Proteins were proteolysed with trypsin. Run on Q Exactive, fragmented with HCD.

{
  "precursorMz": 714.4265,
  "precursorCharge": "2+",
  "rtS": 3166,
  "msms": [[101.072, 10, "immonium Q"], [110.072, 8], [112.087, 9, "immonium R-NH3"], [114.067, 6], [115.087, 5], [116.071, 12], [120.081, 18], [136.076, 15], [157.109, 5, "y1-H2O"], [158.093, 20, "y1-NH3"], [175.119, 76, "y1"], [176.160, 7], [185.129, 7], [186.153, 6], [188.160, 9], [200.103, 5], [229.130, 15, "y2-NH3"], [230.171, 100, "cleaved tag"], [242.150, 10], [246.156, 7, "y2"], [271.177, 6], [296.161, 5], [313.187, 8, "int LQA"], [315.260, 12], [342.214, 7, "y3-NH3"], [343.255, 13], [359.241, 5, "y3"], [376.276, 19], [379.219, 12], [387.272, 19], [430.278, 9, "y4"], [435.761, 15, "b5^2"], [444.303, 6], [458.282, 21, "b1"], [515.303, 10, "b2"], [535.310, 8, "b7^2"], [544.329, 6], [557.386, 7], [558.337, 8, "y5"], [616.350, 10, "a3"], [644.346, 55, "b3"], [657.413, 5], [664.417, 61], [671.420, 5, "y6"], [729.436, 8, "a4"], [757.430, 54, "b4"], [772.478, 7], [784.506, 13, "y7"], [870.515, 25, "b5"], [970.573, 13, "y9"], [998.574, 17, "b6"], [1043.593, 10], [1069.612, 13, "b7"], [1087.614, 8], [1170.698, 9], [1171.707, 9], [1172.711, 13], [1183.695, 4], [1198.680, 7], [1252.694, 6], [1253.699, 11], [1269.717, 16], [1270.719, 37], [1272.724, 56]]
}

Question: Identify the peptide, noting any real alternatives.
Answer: (+229.16)-K(+100.02)GELLQALAR, probability 90%